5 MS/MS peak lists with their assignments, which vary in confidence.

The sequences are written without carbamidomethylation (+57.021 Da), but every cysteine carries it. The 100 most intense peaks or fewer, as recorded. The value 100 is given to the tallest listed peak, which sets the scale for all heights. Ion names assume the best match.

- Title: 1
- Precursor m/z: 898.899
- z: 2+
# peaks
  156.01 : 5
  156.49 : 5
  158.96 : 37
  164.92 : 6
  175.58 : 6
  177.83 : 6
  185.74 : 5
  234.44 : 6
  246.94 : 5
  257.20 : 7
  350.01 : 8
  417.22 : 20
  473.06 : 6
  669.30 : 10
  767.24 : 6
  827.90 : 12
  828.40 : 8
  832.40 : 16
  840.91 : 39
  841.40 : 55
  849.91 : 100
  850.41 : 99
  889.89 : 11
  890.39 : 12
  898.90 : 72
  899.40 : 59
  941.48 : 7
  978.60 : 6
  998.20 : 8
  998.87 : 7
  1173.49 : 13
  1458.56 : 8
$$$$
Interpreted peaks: -
Candidate peptides: unassigned

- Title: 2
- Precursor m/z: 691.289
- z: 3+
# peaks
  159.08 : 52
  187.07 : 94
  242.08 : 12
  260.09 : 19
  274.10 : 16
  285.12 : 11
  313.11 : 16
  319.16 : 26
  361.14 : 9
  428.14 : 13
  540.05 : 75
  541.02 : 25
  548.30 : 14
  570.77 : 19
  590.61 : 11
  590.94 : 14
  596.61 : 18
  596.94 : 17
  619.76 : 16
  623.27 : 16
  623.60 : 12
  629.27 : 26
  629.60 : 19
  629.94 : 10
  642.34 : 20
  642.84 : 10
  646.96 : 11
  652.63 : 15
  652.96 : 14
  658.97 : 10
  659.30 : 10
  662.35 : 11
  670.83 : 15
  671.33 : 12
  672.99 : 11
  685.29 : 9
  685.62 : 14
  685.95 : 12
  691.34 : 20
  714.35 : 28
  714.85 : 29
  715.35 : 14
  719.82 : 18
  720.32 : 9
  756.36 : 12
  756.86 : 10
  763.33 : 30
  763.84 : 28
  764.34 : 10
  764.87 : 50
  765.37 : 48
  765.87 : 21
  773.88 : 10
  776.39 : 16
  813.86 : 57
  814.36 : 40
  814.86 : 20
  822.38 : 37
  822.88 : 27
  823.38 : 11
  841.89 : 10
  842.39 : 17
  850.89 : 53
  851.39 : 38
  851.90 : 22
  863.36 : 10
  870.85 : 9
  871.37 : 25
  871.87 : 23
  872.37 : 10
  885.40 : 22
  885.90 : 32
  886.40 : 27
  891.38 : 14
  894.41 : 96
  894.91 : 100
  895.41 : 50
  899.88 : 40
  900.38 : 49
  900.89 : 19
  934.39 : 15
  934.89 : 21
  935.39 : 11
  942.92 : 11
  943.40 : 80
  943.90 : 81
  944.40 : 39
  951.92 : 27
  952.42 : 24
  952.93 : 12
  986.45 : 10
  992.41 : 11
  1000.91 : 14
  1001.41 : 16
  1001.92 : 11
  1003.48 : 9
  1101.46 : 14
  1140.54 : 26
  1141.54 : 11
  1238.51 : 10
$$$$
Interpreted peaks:
m/z 159.08: a2
m/z 187.07: b2
m/z 242.08: int. DSG-H2O
m/z 260.09: int. DSG
m/z 274.10: b3
m/z 313.11: b4-H2O
m/z 319.16: y3
m/z 361.14: int. SGDT
m/z 428.14: b5-H2O
m/z 548.30: y5
m/z 570.77: y11-H3PO4(2+)
m/z 619.76: y11(2+)
m/z 629.27: y18(3+)
m/z 629.60: y18(3+)+i
m/z 629.94: y18(3+)+2i
m/z 662.35: y6
m/z 670.83: y13-H3PO4(2+)
m/z 671.33: y13-H3PO4(2+)+i
m/z 685.29: precursor-H2O(3+)
m/z 685.62: precursor-NH3(3+)
m/z 685.95: precursor-NH3(3+)+i
m/z 714.35: y14-H3PO4(2+)
m/z 714.85: y14-H3PO4(2+)+i
m/z 715.35: y14-H3PO4(2+)+2i
m/z 719.82: y13(2+)
m/z 720.32: y13(2+)+i
m/z 763.33: y14(2+)
m/z 763.84: y14(2+)+i
m/z 764.34: y14(2+)+2i
m/z 764.87: y15-H3PO4(2+)
m/z 765.37: y15-H3PO4(2+)+i
m/z 765.87: y15-H3PO4(2+)+2i
m/z 776.39: y7
m/z 813.86: y15(2+)
m/z 814.36: y15(2+)+i
m/z 814.86: y15(2+)+2i
m/z 822.38: y16-H3PO4(2+)
m/z 822.88: y16-H3PO4(2+)+i
m/z 823.38: y16-H3PO4(2+)+2i
m/z 850.89: y17-H3PO4(2+)
m/z 851.39: y17-H3PO4(2+)+i
m/z 851.90: y17-H3PO4(2+)+2i
m/z 871.37: y16(2+)
m/z 871.87: y16(2+)+i
m/z 872.37: y16(2+)+2i
m/z 891.38: y17-NH3(2+)
m/z 894.41: y18-H3PO4(2+)
m/z 894.91: y18-H3PO4(2+)+i
m/z 895.41: y18-H3PO4(2+)+2i
m/z 899.88: y17(2+)
m/z 900.38: y17(2+)+i
m/z 900.89: y17(2+)+2i
m/z 934.39: y18-H2O(2+)
m/z 934.89: y18-NH3(2+)
m/z 935.39: y18-NH3(2+)+i
m/z 943.40: y18(2+)
m/z 943.90: y18(2+)+i
m/z 944.40: y18(2+)+2i
m/z 951.92: y19-H3PO4(2+)
m/z 952.42: y19-H3PO4(2+)+i
m/z 952.93: y19-H3PO4(2+)+2i
m/z 992.41: y19-NH3(2+)
m/z 1000.91: y19(2+)
m/z 1001.41: y19(2+)+i
m/z 1001.92: y19(2+)+2i
m/z 1003.48: y10-H3PO4
m/z 1101.46: y10
m/z 1140.54: y11-H3PO4
m/z 1141.54: y11-H3PO4+i
m/z 1238.51: y11
Candidate peptides: {"ADSGDTSSIHS[Phospho]SANNTKGDK": "likely", "ADSGDTSSIHSS[Phospho]ANNTKGDK": "long shot"}
Same sequence; the site is what is uncertain.

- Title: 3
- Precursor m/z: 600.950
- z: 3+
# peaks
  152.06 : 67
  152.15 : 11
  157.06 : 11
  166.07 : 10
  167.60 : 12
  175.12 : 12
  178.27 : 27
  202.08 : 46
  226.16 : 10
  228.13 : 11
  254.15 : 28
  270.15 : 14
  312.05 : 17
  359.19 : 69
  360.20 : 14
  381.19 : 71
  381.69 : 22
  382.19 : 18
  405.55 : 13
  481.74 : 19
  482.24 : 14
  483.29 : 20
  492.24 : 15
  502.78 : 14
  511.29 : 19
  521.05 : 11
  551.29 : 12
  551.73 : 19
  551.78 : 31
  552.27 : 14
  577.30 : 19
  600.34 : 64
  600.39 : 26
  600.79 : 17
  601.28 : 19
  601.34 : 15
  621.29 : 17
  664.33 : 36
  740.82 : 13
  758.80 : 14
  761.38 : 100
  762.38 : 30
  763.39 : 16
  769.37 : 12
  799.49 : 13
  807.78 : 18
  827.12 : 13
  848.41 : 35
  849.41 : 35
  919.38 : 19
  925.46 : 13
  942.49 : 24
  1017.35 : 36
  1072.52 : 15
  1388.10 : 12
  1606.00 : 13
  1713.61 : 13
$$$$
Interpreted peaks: -
Candidate peptides: none found

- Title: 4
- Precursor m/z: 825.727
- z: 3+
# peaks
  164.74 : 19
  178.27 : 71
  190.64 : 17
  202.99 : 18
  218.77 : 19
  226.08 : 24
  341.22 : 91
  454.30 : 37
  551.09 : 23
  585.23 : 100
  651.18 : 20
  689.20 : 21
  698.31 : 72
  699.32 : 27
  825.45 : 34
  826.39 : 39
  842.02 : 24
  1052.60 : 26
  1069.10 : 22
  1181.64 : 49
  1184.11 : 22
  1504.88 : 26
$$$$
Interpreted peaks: -
Candidate peptides: unidentified

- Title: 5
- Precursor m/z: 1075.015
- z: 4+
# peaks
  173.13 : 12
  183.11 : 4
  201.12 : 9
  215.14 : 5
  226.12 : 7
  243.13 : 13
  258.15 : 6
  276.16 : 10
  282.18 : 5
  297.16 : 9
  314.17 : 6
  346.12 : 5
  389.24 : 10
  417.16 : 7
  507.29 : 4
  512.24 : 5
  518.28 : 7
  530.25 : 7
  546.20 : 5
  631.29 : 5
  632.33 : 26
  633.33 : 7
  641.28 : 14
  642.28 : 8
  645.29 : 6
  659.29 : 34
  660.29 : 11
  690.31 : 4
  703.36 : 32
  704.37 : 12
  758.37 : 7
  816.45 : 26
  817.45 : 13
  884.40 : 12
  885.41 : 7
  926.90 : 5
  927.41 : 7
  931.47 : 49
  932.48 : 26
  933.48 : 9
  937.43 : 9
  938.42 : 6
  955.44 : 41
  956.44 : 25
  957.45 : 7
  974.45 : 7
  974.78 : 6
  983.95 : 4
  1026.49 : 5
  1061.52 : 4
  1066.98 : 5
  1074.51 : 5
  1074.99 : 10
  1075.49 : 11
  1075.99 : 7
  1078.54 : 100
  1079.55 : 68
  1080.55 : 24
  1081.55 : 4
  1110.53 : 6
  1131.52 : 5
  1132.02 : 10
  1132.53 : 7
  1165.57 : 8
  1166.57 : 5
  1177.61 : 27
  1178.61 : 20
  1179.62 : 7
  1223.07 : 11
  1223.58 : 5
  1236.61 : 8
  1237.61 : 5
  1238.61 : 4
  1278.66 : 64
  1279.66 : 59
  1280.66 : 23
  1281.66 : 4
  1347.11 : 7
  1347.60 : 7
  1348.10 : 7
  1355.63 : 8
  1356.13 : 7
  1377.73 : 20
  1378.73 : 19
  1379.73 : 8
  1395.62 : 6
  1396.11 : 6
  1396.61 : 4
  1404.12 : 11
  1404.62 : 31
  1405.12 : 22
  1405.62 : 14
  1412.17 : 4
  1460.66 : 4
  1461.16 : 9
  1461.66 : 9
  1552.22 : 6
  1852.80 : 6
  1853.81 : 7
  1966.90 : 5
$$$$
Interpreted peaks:
m/z 173.13: int. SI-CO
m/z 183.11: int. SI-H2O
m/z 201.12: int. SI
m/z 215.14: a2
m/z 226.12: int. PQ
m/z 243.13: b2
m/z 258.15: y2-H2O
m/z 276.16: y2
m/z 282.18: int. APL
m/z 297.16: int. PQA
m/z 314.17: b3
m/z 346.12: int. SEE
m/z 389.24: y3
m/z 417.16: int. EASE
m/z 507.29: int. PQAPL
m/z 512.24: b5-H2O
m/z 518.28: y4
m/z 530.25: b5
m/z 631.29: a6
m/z 632.33: y5
m/z 633.33: y5+i
m/z 641.28: b6-H2O
m/z 642.28: b6-H2O+i
m/z 659.29: b6
m/z 660.29: b6+i
m/z 703.36: y6
m/z 704.37: y6+i
m/z 816.45: y7
m/z 817.45: y7+i
m/z 884.40: b8
m/z 885.41: b8+i
m/z 931.47: y8
m/z 932.48: y8+i
m/z 933.48: y8+2i
m/z 937.43: b9-H2O
m/z 938.42: b9-H2O+i
m/z 955.44: b9
m/z 956.44: b9+i
m/z 957.45: b9+2i
m/z 1061.52: y9-NH3
m/z 1078.54: y9
m/z 1079.55: y9+i
m/z 1080.55: y9+2i
m/z 1081.55: y9+3i
m/z 1165.57: b11
m/z 1166.57: b11+i
m/z 1177.61: y10
m/z 1178.61: y10+i
m/z 1179.62: y10+2i
m/z 1236.61: b12
m/z 1237.61: b12+i
m/z 1238.61: b12+2i
m/z 1278.66: y11
m/z 1279.66: y11+i
m/z 1280.66: y11+2i
m/z 1281.66: y11+3i
m/z 1347.11: b25(2+)
m/z 1347.60: b25(2+)+i
m/z 1348.10: b25(2+)+2i
m/z 1377.73: y12
m/z 1378.73: y12+i
m/z 1379.73: y12+2i
m/z 1404.12: b26(2+)
m/z 1404.62: b26(2+)+i
m/z 1405.12: b26(2+)+2i
m/z 1405.62: b26(2+)+3i
m/z 1460.66: b27(2+)
m/z 1461.16: b27(2+)+i
m/z 1461.66: b27(2+)+2i
Candidate peptides: {"LEASEEPQAPLANTS[Phospho]ETNSIKGDTENIVTVFDLANEIEK": "long shot", "LEASEEPQAPLANTSETNS[Phospho]IKGDTENIVTVFDLANEIEK": "long shot", "LEASEEPQAPLANT[Phospho]SETNSIKGDTENIVTVFDLANEIEK": "long shot", "LEASEEPQAPLANTSET[Phospho]NSIKGDTENIVTVFDLANEIEK": "long shot"}
Same sequence; the site is what is uncertain.

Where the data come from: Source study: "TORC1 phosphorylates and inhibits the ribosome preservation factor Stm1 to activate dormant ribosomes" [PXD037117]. Organisms in this study: Saccharomyces cerevisiae and Homo sapiens. The study asks how TORC1 controls dormant ribosomes held by the preservation factor Stm1 under rapamycin or nitrogen starvation, and whether TORC1 phosphorylates Stm1 on re-feeding; the mammalian ortholog SERBP1 is also studied. Tandem mass spectra were obtained on Orbitrap Fusion Lumos.